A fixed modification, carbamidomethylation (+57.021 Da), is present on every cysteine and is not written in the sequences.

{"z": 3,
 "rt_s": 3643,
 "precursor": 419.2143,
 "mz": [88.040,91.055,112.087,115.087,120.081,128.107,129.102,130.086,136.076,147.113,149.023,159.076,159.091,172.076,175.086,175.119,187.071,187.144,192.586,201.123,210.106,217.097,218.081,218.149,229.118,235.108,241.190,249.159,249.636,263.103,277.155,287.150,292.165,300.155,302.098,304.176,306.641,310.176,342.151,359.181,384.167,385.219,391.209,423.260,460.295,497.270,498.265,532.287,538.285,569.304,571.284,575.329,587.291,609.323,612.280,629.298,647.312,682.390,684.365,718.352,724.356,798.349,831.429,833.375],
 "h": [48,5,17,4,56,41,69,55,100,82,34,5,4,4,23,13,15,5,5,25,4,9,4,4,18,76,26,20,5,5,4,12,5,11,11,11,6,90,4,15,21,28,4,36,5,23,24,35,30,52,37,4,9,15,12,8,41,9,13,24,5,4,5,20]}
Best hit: DFRLDADLYK
Confidence in the match: 0.99
Modifications: none | Elemental formula: C57H86N14O18 | Mass error: -2.7 ppm | Explained intensity: 70% | Backbone bonds with an ion: 8 of 9 | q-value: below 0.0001 | Precursor neutral mass: 1254.621 Da | Order not fixed by the main ion series: D1-F2
Identified fragments: 88.040 a1; 112.087 R-NH3 immonium; 120.081 F immonium; 129.102 y1-H2O; 130.086 y1-NH3; 136.076 Y immonium; 147.113 y1; 159.076 int. DA-CO; 187.071 int. DA; 201.123 int. LD-CO; 210.106 b3++; 229.118 int. LD; 235.108 a2; 249.159 int. LY-CO; 263.103 b2; 277.155 int. LY; 292.165 y2-H2O; 300.155 int. LDA; 302.098 int. DAD; 304.176 int. FR; 310.176 y2; 385.219 int. RLD; 391.209 a3; 423.260 y3; 497.270 y8++; 532.287 b4; 538.285 y4; 609.323 y5; 629.298 b5-H2O; 647.312 b5; 718.352 b6; 724.356 y6; 833.375 b7

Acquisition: Taxon: Dreissena polymorpha. Peptides were generated by digestion with trypsin. Measured on Q Exactive.